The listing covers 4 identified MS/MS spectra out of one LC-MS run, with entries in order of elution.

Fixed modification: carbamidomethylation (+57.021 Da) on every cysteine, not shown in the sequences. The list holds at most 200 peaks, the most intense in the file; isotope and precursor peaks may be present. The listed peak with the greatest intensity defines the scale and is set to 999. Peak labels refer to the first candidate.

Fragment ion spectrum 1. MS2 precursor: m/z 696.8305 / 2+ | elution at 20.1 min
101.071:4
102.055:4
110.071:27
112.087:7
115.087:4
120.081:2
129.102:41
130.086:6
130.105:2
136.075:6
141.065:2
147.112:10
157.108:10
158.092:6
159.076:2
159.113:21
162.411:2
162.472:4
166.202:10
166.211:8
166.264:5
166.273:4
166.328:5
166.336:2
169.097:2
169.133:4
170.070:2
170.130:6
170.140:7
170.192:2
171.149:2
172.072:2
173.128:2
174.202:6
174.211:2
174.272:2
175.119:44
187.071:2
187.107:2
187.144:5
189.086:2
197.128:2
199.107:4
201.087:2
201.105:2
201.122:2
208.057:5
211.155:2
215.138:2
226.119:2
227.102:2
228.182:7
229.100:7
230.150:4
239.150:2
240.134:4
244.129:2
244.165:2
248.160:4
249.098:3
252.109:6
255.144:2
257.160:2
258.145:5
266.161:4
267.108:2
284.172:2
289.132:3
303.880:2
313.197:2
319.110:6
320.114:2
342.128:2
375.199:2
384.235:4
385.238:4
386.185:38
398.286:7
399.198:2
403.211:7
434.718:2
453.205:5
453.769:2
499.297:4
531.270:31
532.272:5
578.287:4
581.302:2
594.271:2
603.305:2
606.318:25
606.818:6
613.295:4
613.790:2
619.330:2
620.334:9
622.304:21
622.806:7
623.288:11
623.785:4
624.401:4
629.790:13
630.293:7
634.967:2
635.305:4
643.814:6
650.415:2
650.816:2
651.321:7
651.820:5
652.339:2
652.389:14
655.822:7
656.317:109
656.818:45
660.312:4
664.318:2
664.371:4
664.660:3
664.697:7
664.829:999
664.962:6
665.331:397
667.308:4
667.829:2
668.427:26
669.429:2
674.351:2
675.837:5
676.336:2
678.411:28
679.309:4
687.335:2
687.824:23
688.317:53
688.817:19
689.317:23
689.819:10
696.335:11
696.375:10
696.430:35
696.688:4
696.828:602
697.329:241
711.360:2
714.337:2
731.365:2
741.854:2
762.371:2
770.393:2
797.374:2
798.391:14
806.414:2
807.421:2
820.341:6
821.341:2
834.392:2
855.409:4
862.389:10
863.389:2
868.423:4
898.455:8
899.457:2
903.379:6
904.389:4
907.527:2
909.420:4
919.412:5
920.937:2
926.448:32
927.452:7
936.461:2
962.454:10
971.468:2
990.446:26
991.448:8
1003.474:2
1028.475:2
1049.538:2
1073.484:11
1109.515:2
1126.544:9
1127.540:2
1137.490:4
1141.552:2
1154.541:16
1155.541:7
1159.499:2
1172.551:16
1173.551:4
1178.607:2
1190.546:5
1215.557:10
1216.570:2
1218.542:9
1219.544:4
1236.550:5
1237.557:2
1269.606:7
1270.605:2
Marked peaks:
* 175.119 = y1
* 403.211 = y3
* 531.270 = y5
* 660.312 = y6
* 820.341 = y7
* 1137.490 = y10
* 1236.550 = y11
* 313.197 = b3
* 862.389 = b7
* 919.412 = b8
* 990.446 = b9
* 1218.542 = b11
* 157.108 = y1-H2O
* 158.092 = y1-NH3
* 289.132 = y2-NH3
* 386.185 = y3-NH3
* 903.379 = y8-CH4SO
* 1073.484 = y10-CH4SO
* 1172.551 = y11-CH4SO
* 239.150 = b2-NH3
* 798.391 = b7-CH4SO
* 855.409 = b8-CH4SO
* 926.448 = b9-CH4SO
* 1154.541 = b11-CH4SO
* 228.182 = a2
* 834.392 = a7
* 962.454 = a9
* 1190.546 = a11
* 664.829 = prec-CH4SO(2+)
* 687.824 = prec-H2O(2+)
* 688.317 = prec-NH3(2+)
* 696.828 = prec(2+)
* 102.055 = imm E
* 112.087 = imm R-NH3
* 532.272 = y5 13C
* 665.331 = prec-CH4SO(2+) 13C
* 688.817 = prec-NH3(2+) 13C
* 689.317 = prec-NH3(2+) 13C2
* 689.819 = prec-NH3(2+) 13C3
* 697.329 = prec(2+) 13C
* 821.341 = y7 13C
* 863.389 = b7 13C
* 904.389 = y8-CH4SO 13C
* 927.452 = b9-CH4SO 13C
* 991.448 = b9 13C
* 1155.541 = b11-CH4SO 13C
* 1173.551 = y11-CH4SO 13C
* 1219.544 = b11 13C
* 1237.557 = y11 13C
ID: RVGLM(+15.99)CEGAPMR (prob. 0.90)
Mods: oxidation on M5
Mass error: -0.5 ppm
Protein: Aminomethyltransferase, mitochondrial (AMT, P48728)
Position in protein: 320-331

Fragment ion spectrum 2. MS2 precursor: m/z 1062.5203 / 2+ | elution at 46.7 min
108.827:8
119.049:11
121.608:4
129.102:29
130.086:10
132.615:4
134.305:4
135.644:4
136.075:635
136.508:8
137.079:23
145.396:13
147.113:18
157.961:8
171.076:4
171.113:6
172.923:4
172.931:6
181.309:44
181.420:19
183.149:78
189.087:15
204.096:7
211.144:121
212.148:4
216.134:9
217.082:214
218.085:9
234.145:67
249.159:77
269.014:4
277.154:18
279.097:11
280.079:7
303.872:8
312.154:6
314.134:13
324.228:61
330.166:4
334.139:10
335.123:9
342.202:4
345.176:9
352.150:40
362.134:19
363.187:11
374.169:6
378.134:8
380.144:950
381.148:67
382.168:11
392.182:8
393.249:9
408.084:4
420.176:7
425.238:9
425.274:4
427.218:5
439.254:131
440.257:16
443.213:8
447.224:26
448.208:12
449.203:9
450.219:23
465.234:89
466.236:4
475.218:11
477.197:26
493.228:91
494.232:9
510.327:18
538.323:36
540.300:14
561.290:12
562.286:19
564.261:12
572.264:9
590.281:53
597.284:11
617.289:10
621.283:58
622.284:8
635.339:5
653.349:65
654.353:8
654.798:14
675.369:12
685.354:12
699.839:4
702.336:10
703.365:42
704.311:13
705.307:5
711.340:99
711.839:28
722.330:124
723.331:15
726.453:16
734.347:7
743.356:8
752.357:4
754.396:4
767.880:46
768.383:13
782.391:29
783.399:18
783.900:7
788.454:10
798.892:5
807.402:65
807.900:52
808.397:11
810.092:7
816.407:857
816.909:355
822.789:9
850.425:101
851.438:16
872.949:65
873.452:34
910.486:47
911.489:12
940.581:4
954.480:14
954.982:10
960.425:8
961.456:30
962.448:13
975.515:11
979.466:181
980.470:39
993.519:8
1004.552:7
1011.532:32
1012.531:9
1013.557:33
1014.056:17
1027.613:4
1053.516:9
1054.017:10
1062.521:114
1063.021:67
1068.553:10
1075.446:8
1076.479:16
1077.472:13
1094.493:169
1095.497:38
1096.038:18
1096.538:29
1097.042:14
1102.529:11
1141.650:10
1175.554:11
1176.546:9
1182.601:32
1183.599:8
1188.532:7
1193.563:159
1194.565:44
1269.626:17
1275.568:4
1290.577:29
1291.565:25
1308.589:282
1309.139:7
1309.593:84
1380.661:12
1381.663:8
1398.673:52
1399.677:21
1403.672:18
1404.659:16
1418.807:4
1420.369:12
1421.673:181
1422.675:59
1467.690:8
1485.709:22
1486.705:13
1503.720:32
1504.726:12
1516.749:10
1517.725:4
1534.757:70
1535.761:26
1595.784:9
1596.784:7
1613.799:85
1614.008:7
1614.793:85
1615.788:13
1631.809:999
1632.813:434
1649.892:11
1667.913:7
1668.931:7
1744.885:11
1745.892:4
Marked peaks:
* 147.113 = y1
* 234.145 = y2
* 363.187 = y3
* 450.219 = y4
* 564.261 = y5
* 621.283 = y6
* 722.330 = y7
* 850.425 = y8
* 979.466 = y9
* 1094.493 = y10
* 1193.563 = y11
* 597.284 = y11(2+)
* 1308.589 = y12
* 654.798 = y12(2+)
* 1421.673 = y13
* 711.340 = y13(2+)
* 1534.757 = y14
* 767.880 = y14(2+)
* 1631.809 = y15
* 816.407 = y15(2+)
* 1744.885 = y16
* 872.949 = y16(2+)
* 954.480 = y17(2+)
* 217.082 = b2
* 380.144 = b3
* 493.228 = b4
* 590.281 = b5
* 703.365 = b6
* 129.102 = y1-H2O
* 130.086 = y1-NH3
* 216.134 = y2-H2O
* 345.176 = y3-H2O
* 961.456 = y9-H2O
* 1076.479 = y10-H2O
* 1175.554 = y11-H2O
* 1290.577 = y12-H2O
* 1291.565 = y12-NH3
* 1403.672 = y13-H2O
* 702.336 = y13-H2O(2+)
* 1516.749 = y14-H2O
* 1517.725 = y14-NH3
* 1613.799 = y15-H2O
* 807.402 = y15-H2O(2+)
* 362.134 = b3-H2O
* 475.218 = b4-H2O
* 572.264 = b5-H2O
* 685.354 = b6-H2O
* 189.087 = a2
* 352.150 = a3
* 465.234 = a4
* 562.286 = a5
* 675.369 = a6
* 1053.516 = prec-H2O(2+)
* 1062.521 = prec(2+)
* 183.149 = internal IP-CO
* 211.144 = internal IP
* 249.159 = internal YI-CO
* 277.154 = internal YI
* 279.097 = internal DY
* 324.228 = internal IPL
* 342.202 = internal LLD
* 392.182 = internal DYI
* 439.254 = internal PLLD
* 443.213 = internal LDVD
* 538.323 = internal PLLDV
* 653.349 = internal PLLDVD
* 136.075 = imm Y
* 137.079 = imm Y 13C
* 212.148 = internal IP 13C
* 218.085 = b2 13C
* 381.148 = b3 13C
* 440.257 = internal PLLD 13C
* 466.236 = a4 13C
* 494.232 = b4 13C
* 622.284 = y6 13C
* 654.353 = internal PLLDVD 13C
* 711.839 = y13(2+) 13C
* 723.331 = y7 13C
* 768.383 = y14(2+) 13C
* 807.900 = y15-H2O(2+) 13C
* 808.397 = y15-H2O(2+) 13C2
* 816.909 = y15(2+) 13C
* 873.452 = y16(2+) 13C
* 954.982 = y17(2+) 13C
* 980.470 = y9 13C
* 1054.017 = prec-H2O(2+) 13C
* 1063.021 = prec(2+) 13C
* 1077.472 = y10-H2O 13C
* 1095.497 = y10 13C
* 1194.565 = y11 13C
* 1309.593 = y12 13C
* 1422.675 = y13 13C
* 1535.761 = y14 13C
* 1614.793 = y15-H2O 13C
* 1615.788 = y15-H2O 13C2
* 1632.813 = y15 13C
* 1745.892 = y16 13C
ID: TDYIPLLDVDEKTGNSESK (prob. 0.99)
Mods: none
Mass error: -0.5 ppm
Protein: Microtubule-associated protein 4 (MAP4, P27816)
Position in protein: 45-63

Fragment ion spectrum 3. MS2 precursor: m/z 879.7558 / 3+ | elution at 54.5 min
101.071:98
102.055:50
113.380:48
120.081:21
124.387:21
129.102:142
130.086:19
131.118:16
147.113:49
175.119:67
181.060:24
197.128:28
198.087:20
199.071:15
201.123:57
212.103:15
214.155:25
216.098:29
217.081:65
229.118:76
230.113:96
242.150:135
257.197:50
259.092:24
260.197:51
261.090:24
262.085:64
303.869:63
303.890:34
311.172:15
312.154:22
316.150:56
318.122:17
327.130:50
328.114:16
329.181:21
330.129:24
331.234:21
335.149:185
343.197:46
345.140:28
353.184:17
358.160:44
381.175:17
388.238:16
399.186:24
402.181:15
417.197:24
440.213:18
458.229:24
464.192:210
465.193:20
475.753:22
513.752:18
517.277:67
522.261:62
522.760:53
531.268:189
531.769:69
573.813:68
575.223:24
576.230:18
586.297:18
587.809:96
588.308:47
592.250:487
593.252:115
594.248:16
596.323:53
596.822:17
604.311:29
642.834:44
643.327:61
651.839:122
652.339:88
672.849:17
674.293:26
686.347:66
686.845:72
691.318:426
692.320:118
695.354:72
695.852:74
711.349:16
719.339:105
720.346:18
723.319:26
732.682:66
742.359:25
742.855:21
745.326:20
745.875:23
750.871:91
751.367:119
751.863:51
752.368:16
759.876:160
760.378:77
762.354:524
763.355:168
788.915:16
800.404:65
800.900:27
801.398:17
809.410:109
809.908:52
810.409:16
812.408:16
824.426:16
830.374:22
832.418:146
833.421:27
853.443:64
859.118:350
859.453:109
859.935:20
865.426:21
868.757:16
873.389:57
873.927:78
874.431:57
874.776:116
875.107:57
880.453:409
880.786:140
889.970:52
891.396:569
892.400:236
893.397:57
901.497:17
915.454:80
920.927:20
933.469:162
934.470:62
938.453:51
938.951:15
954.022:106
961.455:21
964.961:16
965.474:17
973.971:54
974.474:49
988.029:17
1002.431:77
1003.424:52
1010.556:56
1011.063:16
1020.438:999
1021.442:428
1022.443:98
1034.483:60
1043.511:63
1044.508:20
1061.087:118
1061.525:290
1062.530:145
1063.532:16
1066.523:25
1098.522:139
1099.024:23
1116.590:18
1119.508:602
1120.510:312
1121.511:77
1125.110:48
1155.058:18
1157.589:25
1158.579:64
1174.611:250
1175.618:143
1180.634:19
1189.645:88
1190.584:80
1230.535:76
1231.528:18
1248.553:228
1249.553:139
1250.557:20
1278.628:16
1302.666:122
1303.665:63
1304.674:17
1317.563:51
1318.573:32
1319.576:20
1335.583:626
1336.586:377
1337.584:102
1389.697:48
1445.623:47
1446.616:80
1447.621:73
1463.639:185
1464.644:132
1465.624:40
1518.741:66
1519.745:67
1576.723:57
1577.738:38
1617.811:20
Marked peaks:
* 175.119 = y1
* 335.149 = y2
* 464.192 = y3
* 592.250 = y4
* 691.318 = y5
* 762.354 = y6
* 891.396 = y7
* 1020.438 = y8
* 1119.508 = y9
* 1248.553 = y10
* 1335.583 = y11
* 1463.639 = y12
* 1576.723 = y13
* 257.197 = b2
* 129.102 = b2(2+)
* 388.238 = b3
* 517.277 = b4
* 604.311 = b5
* 719.339 = b6
* 832.418 = b7
* 933.469 = b8
* 1061.525 = b9
* 531.268 = b9(2+)
* 1174.611 = b10
* 587.809 = b10(2+)
* 1302.666 = b11
* 651.839 = b11(2+)
* 1389.697 = b12
* 695.354 = b12(2+)
* 1518.741 = b13
* 759.876 = b13(2+)
* 1617.811 = b14
* 809.410 = b14(2+)
* 873.927 = b15(2+)
* 938.453 = b16(2+)
* 973.971 = b17(2+)
* 318.122 = y2-NH3
* 575.223 = y4-NH3
* 674.293 = y5-NH3
* 745.326 = y6-NH3
* 873.389 = y7-H2O
* 1002.431 = y8-H2O
* 1230.535 = y10-H2O
* 1317.563 = y11-H2O
* 1445.623 = y12-H2O
* 1446.616 = y12-NH3
* 723.319 = y12-H2O(2+)
* 586.297 = b5-H2O
* 915.454 = b8-H2O
* 458.229 = b8-H2O(2+)
* 1043.511 = b9-H2O
* 522.261 = b9-H2O(2+)
* 1157.589 = b10-NH3
* 642.834 = b11-H2O(2+)
* 643.327 = b11-NH3(2+)
* 686.347 = b12-H2O(2+)
* 686.845 = b12-NH3(2+)
* 750.871 = b13-H2O(2+)
* 751.367 = b13-NH3(2+)
* 800.404 = b14-H2O(2+)
* 865.426 = b15-NH3(2+)
* 964.961 = b17-H2O(2+)
* 198.087 = internal QS-H2O
* 199.071 = internal ES-H2O
* 201.123 = internal DL-CO
* 212.103 = internal TQ-H2O
* 214.155 = internal QL-CO
* 216.098 = internal QS
* 217.081 = internal ES
* 229.118 = internal DL
* 230.113 = internal TQ
* 242.150 = internal QL
* 259.092 = internal EE
* 261.090 = internal ME
* 311.172 = internal LQS-H2O
* 316.150 = internal SDL
* 327.130 = internal QSE-H2O
* 329.181 = internal LQS
* 330.129 = internal EEA
* 343.197 = internal LTQ
* 345.140 = internal QSE
* 358.160 = internal EVE
* 417.197 = internal SDLT
* 101.071 = imm Q
* 102.055 = imm E
* 465.193 = y3 13C
* 522.760 = b9-H2O(2+) 13C
* 531.769 = b9(2+) 13C
* 576.230 = y4-NH3 13C
* 588.308 = b10(2+) 13C
* 593.252 = y4 13C
* 652.339 = b11(2+) 13C
* 692.320 = y5 13C
* 695.852 = b12(2+) 13C
* 720.346 = b6 13C
* 751.863 = b13-NH3(2+) 13C
* 752.368 = b13-NH3(2+) 13C2
* 760.378 = b13(2+) 13C
* 763.355 = y6 13C
* 800.900 = b14-H2O(2+) 13C
* 801.398 = b14-H2O(2+) 13C2
* 809.908 = b14(2+) 13C
* 810.409 = b14(2+) 13C2
* 833.421 = b7 13C
* 874.431 = b15(2+) 13C
* 892.400 = y7 13C
* 893.397 = y7 13C2
* 934.470 = b8 13C
* 938.951 = b16(2+) 13C
* 974.474 = b17(2+) 13C
* 1021.442 = y8 13C
* 1022.443 = y8 13C2
* 1044.508 = b9-H2O 13C
* 1062.530 = b9 13C
* 1063.532 = b9 13C2
* 1120.510 = y9 13C
* 1121.511 = y9 13C2
* 1175.618 = b10 13C
* 1231.528 = y10-H2O 13C
* 1249.553 = y10 13C
* 1250.557 = y10 13C2
* 1303.665 = b11 13C
* 1304.674 = b11 13C2
* 1318.573 = y11-H2O 13C
* 1319.576 = y11-H2O 13C2
* 1336.586 = y11 13C
* 1337.584 = y11 13C2
* 1447.621 = y12-NH3 13C
* 1464.644 = y12 13C
* 1519.745 = b13 13C
* 1577.738 = y13 13C
ID: KKMESDLTQLQSEVEEAVQECR (prob. 0.99)
Mods: only the fixed ones
Mass error: +1.3 ppm
Protein: Myosin-6 (MYH6, P13533)
Position in protein: 1730-1751

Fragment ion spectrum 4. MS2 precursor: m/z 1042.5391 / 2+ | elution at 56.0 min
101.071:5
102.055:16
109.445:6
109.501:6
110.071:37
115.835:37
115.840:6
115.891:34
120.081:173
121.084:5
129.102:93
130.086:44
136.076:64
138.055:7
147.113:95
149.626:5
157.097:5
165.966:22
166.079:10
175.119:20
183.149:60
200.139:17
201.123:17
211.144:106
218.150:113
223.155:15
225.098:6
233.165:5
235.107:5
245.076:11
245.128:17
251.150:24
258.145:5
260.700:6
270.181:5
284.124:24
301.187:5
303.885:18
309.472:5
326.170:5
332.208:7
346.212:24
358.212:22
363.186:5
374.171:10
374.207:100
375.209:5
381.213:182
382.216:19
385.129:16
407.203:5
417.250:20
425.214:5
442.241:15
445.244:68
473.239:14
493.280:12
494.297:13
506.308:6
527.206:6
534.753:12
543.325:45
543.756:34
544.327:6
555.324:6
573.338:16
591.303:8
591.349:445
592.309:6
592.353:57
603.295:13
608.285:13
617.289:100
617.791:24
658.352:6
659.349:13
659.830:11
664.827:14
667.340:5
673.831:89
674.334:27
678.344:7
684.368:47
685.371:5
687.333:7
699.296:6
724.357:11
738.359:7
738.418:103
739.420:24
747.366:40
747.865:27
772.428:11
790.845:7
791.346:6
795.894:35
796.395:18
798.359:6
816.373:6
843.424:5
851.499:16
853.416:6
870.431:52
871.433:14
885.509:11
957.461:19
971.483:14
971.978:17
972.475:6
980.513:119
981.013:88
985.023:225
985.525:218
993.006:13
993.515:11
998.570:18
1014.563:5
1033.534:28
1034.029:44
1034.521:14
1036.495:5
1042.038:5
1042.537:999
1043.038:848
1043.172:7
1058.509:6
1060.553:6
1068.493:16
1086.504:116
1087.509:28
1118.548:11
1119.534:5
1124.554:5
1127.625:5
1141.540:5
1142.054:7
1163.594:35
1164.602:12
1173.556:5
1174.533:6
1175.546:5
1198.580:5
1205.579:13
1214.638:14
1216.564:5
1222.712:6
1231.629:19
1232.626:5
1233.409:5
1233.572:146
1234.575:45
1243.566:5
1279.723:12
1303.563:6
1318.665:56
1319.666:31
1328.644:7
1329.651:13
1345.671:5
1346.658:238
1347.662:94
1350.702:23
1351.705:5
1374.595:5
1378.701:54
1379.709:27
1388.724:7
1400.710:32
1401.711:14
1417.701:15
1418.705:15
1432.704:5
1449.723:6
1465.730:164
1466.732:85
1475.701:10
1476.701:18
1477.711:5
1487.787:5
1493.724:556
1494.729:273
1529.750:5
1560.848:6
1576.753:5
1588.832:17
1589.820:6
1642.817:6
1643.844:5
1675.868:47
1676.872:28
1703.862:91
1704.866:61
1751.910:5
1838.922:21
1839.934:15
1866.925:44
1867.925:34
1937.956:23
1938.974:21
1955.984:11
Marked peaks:
* 147.113 = y1
* 218.150 = y2
* 381.213 = y3
* 494.297 = y4
* 591.349 = y5
* 738.418 = y6
* 851.499 = y7
* 998.570 = y8
* 1214.638 = y10
* 1400.710 = y12
* 1529.750 = y13
* 985.023 = y17(2+)
* 442.241 = b4
* 555.324 = b5
* 684.368 = b6
* 870.431 = b8
* 957.461 = b9
* 1086.504 = b10
* 543.756 = b10(2+)
* 1233.572 = b11
* 617.289 = b11(2+)
* 1346.658 = b12
* 673.831 = b12(2+)
* 1493.724 = b13
* 747.366 = b13(2+)
* 795.894 = b14(2+)
* 1703.862 = b15
* 1866.925 = b16
* 1937.956 = b17
* 129.102 = y1-H2O
* 130.086 = y1-NH3
* 200.139 = y2-H2O
* 201.123 = y2-NH3
* 425.214 = b4-NH3
* 667.340 = b6-NH3
* 724.357 = b7-NH3
* 1068.493 = b10-H2O
* 534.753 = b10-H2O(2+)
* 608.285 = b11-H2O(2+)
* 1328.644 = b12-H2O
* 664.827 = b12-H2O(2+)
* 1476.701 = b13-NH3
* 738.359 = b13-H2O(2+)
* 843.424 = b15-H2O(2+)
* 258.145 = a3
* 1058.509 = a10
* 1205.579 = a11
* 1318.665 = a12
* 1465.730 = a13
* 1675.868 = a15
* 1838.922 = a16
* 1033.534 = prec-H2O(2+)
* 1034.029 = prec-NH3(2+)
* 1042.537 = prec(2+)
* 183.149 = internal PL-CO
* 211.144 = internal PL
* 235.107 = internal YA
* 245.128 = internal FP
* 358.212 = internal LFP
* 374.207 = internal PLY
* 445.244 = internal PLYA
* 102.055 = imm E
* 120.081 = imm F
* 136.076 = imm Y
* 121.084 = imm F 13C
* 375.209 = internal PLY 13C
* 382.216 = y3 13C
* 592.353 = y5 13C
* 617.791 = b11(2+) 13C
* 674.334 = b12(2+) 13C
* 685.371 = b6 13C
* 739.420 = y6 13C
* 747.865 = b13(2+) 13C
* 796.395 = b14(2+) 13C
* 871.433 = b8 13C
* 985.525 = y17(2+) 13C
* 1043.038 = prec(2+) 13C
* 1087.509 = b10 13C
* 1234.575 = b11 13C
* 1319.666 = a12 13C
* 1347.662 = b12 13C
* 1401.711 = y12 13C
* 1466.732 = a13 13C
* 1477.711 = b13-NH3 13C
* 1494.729 = b13 13C
* 1676.872 = a15 13C
* 1704.866 = b15 13C
* 1839.934 = a16 13C
* 1867.925 = b16 13C
* 1938.974 = b17 13C
ID: DGLRLEGESEFLFPLYAK (prob. 0.99)
Mods: none
Mass error: +0.5 ppm
Protein: Gamma-sarcoglycan (SGCG, Q13326)
Position in protein: 76-93

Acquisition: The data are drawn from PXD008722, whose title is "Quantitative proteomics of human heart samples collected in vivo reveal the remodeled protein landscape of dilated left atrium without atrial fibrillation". organism=Homo sapiens. Protein digestion was performed with trypsin. Spectra from Q Exactive, fragmentation method HCD.